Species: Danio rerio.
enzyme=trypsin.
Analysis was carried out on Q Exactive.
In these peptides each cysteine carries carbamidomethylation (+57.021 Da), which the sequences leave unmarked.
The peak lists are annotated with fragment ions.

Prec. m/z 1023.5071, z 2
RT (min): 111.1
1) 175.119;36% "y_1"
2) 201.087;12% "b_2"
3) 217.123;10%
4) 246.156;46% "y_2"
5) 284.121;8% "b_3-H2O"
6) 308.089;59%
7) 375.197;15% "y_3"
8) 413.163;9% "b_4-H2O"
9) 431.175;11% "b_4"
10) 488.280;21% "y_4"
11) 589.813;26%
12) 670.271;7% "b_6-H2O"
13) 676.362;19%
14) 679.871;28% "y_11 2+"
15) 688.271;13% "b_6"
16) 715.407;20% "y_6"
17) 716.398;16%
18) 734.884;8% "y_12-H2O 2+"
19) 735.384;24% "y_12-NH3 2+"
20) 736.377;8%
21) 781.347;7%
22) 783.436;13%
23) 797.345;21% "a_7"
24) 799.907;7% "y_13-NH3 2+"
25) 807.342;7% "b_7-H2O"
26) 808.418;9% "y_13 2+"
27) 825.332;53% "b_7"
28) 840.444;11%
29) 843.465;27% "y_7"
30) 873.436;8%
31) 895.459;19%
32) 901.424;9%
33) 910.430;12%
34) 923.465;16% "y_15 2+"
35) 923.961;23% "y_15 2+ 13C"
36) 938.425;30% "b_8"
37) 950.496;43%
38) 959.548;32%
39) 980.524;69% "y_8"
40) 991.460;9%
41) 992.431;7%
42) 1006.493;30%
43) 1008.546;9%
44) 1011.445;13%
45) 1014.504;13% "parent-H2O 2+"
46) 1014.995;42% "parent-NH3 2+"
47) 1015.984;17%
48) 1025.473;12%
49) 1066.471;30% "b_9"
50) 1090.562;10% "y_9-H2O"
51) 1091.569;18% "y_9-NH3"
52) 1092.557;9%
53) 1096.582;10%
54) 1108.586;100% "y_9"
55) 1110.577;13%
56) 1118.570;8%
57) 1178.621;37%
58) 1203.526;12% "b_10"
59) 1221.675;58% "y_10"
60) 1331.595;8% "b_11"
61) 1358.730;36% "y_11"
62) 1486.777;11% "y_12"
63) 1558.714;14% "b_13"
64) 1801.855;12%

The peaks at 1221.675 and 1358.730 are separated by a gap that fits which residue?
The step is 137.055; histidine (H) has residue mass 137.059 and matches it.

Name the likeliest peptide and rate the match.
AETEEQHIQHQNILEAR [very strong, 99%]